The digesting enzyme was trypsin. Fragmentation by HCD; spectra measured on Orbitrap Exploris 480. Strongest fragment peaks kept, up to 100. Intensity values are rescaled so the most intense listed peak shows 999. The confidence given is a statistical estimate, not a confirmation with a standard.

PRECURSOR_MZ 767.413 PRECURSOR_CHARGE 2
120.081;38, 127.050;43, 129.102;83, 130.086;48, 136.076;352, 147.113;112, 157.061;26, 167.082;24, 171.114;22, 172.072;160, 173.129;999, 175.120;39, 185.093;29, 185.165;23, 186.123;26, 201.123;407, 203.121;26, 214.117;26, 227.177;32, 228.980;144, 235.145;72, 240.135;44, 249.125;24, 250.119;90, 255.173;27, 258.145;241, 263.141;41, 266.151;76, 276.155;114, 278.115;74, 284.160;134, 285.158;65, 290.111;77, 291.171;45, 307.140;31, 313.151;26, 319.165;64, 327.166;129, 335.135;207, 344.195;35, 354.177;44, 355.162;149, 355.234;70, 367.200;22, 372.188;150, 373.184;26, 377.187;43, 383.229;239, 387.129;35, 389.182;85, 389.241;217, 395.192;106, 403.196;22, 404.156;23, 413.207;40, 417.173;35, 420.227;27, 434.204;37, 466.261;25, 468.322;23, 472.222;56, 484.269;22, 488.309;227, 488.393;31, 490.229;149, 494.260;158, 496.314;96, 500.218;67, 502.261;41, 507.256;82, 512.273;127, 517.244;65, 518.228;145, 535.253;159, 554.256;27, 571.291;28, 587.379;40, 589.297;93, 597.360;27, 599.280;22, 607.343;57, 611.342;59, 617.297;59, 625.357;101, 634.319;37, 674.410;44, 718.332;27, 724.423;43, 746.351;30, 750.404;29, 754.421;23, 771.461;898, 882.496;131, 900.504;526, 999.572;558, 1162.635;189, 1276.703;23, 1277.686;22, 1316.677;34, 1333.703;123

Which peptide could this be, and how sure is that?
{"SLGNYVEPSVVIEK": "99%"}

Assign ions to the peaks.
129.10: y1-H2O+
130.09: y1-NH3+
136.08: imm. Y
147.11: y1+
167.08: int PS-H2O
171.11: int LG
172.07: int GN
173.13: a2+
185.09: int PS
201.12: b2+
235.15: int YV-CO
240.14: b3-H2O+
250.12: int NY-CO
258.15: b3+
263.14: int YV
266.15: int PSV-H2O
276.16: y2+
278.12: int NY
284.16: int PSV
285.16: int LGN
335.14: int GNY
344.20: a4+
354.18: b4-H2O+
355.16: b4-NH3+
372.19: b4+
383.23: int PSVV
389.24: y3+
413.21: int VEPS
434.20: int GNYV
488.31: y4+
496.31: int PSVVI
507.26: a5+
517.24: b5-H2O+
518.23: b5-NH3+
535.25: b5+
587.38: y5+
617.30: b6-NH3+
625.36: int PSVVIE
634.32: b6+
674.41: y6+
771.46: y7+
882.50: y8-H2O+
900.50: y8+
999.57: y9+
1162.64: y10+
1316.68: y12-NH3+
1333.70: y12+

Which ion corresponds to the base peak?
mz=173.129; ion=a2+; description=the first 2 residues (SL), charge 1+, minus CO

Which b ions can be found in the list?
b2, b3, b4, b5 and b6.